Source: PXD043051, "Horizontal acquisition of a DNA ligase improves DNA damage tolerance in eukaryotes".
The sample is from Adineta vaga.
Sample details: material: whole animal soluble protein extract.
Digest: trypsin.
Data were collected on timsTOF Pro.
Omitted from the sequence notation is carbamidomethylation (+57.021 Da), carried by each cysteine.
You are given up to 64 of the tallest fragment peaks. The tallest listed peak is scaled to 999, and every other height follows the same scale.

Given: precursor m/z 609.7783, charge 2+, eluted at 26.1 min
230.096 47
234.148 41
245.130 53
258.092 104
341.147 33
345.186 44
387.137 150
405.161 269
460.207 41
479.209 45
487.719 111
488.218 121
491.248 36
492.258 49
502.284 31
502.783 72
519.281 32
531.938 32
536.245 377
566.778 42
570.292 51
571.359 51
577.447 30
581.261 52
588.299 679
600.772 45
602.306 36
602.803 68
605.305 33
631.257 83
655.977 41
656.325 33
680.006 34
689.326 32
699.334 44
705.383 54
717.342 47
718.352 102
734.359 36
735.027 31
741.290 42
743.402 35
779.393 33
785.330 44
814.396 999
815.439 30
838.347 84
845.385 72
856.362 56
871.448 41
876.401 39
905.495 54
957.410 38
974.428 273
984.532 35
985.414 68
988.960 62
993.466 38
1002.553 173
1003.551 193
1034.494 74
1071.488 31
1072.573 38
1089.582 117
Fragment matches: [(491.248, "y5+"), (588.299, "y6+ +P"), (717.342, "y7+ +E"), (814.396, "y8+ +P"), (974.428, "y9+ +C"), (487.719, "y9++"), (1071.488, "y10+ +P"), (536.245, "y10++"), (245.130, "b2+ +FP"), (405.161, "b3+ +C"), (631.257, "b5+ +PE"), (785.330, "b7+ +PG"), (570.292, "y6-H2O+"), (699.334, "y7-H2O+"), (957.410, "y9-NH3+"), (479.209, "y9-NH3++"), (600.772, "prec-H2O++"), (230.096, "int PC-CO"), (258.092, "int PC"), (387.137, "int CPE"), (488.218, "y9++ 13C")]
Peptide candidates:
- FPCPEPGTEGK	0.99
Theoretical neutral mass: 1217.5387 Da; Precursor mass error: +2.8 ppm; Intensity explained: 61%; Bonds covered: 7 of 10; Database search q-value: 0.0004; Neutral mass: 1217.542 Da
Apparently also in the isolation window: KSPSLSVGDISK, charge 2, m/z 609.34; its peaks: y2+ 234.148, y5+ 519.281, y7+ 705.383, y9+ 905.495, y10+ 1002.553, y11+ 1089.582